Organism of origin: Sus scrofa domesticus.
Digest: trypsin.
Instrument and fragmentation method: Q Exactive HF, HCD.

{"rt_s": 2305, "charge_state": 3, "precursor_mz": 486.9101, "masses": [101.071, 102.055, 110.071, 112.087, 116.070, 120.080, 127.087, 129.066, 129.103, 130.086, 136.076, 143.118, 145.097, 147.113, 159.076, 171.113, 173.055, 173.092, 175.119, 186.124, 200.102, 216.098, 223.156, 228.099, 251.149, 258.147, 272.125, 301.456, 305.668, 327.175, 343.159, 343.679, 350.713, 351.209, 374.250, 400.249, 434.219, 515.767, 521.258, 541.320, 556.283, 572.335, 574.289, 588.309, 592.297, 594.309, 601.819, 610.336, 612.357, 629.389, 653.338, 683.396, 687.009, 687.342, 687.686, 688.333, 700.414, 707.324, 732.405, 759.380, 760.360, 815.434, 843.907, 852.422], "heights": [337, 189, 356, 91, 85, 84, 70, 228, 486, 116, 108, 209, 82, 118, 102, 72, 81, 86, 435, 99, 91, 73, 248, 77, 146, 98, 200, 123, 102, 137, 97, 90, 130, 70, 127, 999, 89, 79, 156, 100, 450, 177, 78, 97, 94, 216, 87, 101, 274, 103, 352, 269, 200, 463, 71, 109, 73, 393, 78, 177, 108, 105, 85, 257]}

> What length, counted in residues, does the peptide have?
15 residues in total.

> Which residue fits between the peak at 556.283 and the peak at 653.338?
Difference 97.055, in line with proline (P) (residue mass 97.053).

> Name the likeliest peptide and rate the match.
GGARVDPVDASGTEK, very high, 99%

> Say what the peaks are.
{"102.055": "Imm-E", "112.087": "Imm-R-NH3", "129.103": "y1-H2O", "130.086": "y1-NH3", "147.113": "y1", "258.147": "y2-H2O", "327.175": "b7^2", "434.219": "y4", "521.258": "y5", "556.283": "b6", "574.289": "y6-H2O", "592.297": "y6", "653.338": "b7", "707.324": "y7"}

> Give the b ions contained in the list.
b6 and b7.

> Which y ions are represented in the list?
y1, y4, y5, y6 and y7.